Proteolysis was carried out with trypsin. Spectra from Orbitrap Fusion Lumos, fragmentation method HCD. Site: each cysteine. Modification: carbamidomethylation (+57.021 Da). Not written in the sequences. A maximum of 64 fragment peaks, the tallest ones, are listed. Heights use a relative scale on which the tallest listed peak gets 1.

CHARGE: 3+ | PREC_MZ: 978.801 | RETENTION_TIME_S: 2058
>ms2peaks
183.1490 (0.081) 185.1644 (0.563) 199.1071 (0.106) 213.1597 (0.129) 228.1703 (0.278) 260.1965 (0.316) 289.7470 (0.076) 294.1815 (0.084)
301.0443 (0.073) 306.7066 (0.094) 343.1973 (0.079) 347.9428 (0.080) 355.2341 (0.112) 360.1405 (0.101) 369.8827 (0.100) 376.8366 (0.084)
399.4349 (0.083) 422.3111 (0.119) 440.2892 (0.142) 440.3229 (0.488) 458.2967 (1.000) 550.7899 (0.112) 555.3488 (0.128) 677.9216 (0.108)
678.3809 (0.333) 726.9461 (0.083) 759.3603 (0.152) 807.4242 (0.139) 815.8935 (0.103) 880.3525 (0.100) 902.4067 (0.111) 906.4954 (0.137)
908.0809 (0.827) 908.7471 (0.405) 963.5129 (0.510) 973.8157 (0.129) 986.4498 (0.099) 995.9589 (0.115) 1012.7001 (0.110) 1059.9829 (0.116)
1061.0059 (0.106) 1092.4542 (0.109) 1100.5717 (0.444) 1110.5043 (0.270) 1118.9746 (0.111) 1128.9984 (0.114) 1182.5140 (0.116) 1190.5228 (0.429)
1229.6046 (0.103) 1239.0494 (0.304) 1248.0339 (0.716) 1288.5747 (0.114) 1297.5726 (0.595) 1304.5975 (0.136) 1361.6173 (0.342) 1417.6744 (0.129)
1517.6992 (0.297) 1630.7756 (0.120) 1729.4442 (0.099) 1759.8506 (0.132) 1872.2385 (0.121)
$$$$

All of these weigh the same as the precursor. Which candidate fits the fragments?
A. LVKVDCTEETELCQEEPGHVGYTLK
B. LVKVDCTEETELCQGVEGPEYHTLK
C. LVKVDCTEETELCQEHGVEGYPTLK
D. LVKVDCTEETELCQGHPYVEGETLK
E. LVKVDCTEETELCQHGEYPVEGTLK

C
Number of matched b and y ions: 20 for A, 19 for B, 27 for C, 18 for D and 19 for E.

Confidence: 0.99
Fragment annotation:
- y2, 260.20
- y4, 458.30
- y6, 678.38
- y7, 807.42
- y8, 906.50
- y9, 963.51
- y10, 1100.57
- y10++, 550.79
- y11, 1229.60
- y13, 1517.70
- y13++, 759.36
- y14, 1630.78
- y14++, 815.89
- y18++, 1059.98
- y19++, 1110.50
- y20++, 1190.52
- y21++, 1248.03
- y22++, 1297.57
- y23++, 1361.62
- y23+++, 908.08
- b2, 213.16
- b4, 440.32
- b5, 555.35
- b11, 1304.60
- b12, 1417.67
- b16++, 986.45
- b19++, 1129.00
- b21++, 1239.05
- y4-H2O, 440.29
- y22-H2O++, 1288.57
- b4-H2O, 422.31
- a2, 185.16
- int(PT), 199.11
- int(VK), 228.17
- int(KVD), 343.20
- int(TEE), 360.14